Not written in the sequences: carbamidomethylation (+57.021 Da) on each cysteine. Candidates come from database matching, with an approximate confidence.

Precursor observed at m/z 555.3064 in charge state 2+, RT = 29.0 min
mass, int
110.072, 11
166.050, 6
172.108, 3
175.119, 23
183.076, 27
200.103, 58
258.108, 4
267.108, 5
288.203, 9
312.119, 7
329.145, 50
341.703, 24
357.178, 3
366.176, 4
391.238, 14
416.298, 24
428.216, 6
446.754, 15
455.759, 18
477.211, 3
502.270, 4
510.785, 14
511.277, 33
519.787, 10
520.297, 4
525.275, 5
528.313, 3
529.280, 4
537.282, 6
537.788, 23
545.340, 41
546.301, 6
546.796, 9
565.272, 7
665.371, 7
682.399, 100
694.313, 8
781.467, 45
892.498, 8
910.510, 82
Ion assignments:
* 175.119 = y1
* 288.203 = y2
* 416.298 = y3
* 545.340 = y4
* 682.399 = y5
* 341.703 = y5 2+
* 781.467 = y6
* 391.238 = y6 2+
* 910.510 = y7
* 455.759 = y7 2+
* 519.787 = y8 2+
* 200.103 = b2
* 329.145 = b3
* 428.216 = b4
* 565.272 = b5
* 694.313 = b6
* 528.313 = y4-NH3
* 665.371 = y5-NH3
* 892.498 = y7-H2O
* 446.754 = y7-H2O 2+
* 510.785 = y8-H2O 2+
* 511.277 = y8-NH3 2+
* 183.076 = b2-NH3
* 312.119 = b3-NH3
* 172.108 = a2
* 546.301 = precursor-H2O 2+
* 546.796 = precursor-NH3 2+
* 258.108 = internal-QE
* 267.108 = internal-HE
* 357.178 = internal-QEV
* 366.176 = internal-EVH
* 110.072 = H immonium
Call: AQEVHEKLR
How sure: 99%
PTMs: none
Chemical formula: C47H80N16O15
Calculated mass: 1108.5989 Da
Bond coverage: 8 of 8
Source protein: Triosephosphate isomerase (TPI1, P60174)
Position in protein: 182-190
Protein's organism: Homo sapiens
Order taken from the database: none

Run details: Sample: Homo sapiens. Method used for fragmentation: HCD.